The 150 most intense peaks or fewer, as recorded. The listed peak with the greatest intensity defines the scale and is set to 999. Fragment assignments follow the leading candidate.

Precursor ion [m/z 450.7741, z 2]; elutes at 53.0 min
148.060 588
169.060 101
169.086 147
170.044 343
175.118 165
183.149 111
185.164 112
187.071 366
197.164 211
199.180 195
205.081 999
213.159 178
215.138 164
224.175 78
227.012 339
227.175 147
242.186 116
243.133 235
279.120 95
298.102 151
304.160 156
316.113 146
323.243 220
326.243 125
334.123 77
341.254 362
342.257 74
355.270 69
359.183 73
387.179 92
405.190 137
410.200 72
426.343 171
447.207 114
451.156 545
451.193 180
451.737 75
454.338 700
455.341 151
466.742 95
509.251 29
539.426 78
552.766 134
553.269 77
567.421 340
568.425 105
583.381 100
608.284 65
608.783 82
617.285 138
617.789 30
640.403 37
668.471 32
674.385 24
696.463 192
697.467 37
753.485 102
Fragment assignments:
* 148.06 = y1 +E
* 205.08 = y2 +G
* 334.12 = y3 +E
* 447.21 = y4 +L
* 242.19 = b2 +KL
* 341.25 = b3 +V
* 454.34 = b4 +I
* 567.42 = b5 +L
* 696.46 = b6 +E
* 753.49 = b7 +G
* 187.07 = y2-H2O
* 316.11 = y3-H2O
* 224.18 = b2-H2O
* 323.24 = b3-H2O
* 426.34 = a4
* 539.43 = a5
* 668.47 = a6
* 185.16 = int. LV-CO
* 199.18 = int. IL-CO
* 213.16 = int. LV
* 215.14 = int. LE-CO
* 227.18 = int. IL
* 243.13 = int. LE
* 326.24 = int. LVI
* 342.26 = b3 isotope
* 455.34 = b4 isotope
* 568.43 = b5 isotope
* 697.47 = b6 isotope
Leading candidate: KLVILEGE
Match probability: 99%
Alternatives: nothing close
Formula: C41H73N9O13
Theoretical neutral mass: 899.5328 Da
Intensity explained: 62%
Precursor neutral mass: 899.534 Da
Specificity: one end was not made by the enzyme

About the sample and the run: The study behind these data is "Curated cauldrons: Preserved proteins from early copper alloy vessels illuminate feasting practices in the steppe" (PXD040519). The sample analysed here came from Ovis aries. Proteomic analysis of food residues scraped from the inside of early copper-alloy cauldrons from Maykop-period burials, to identify which foods were cooked or served in them. Each run is the residue from one cauldron sample; there are no experimental groups. Recorded for this sample: material: food residue from copper-alloy cauldron; setting: archaeological burial context; site: Inozemtsevo cauldron. The proteins were cleaved with trypsin. Mass spectrometer used: Q Exactive.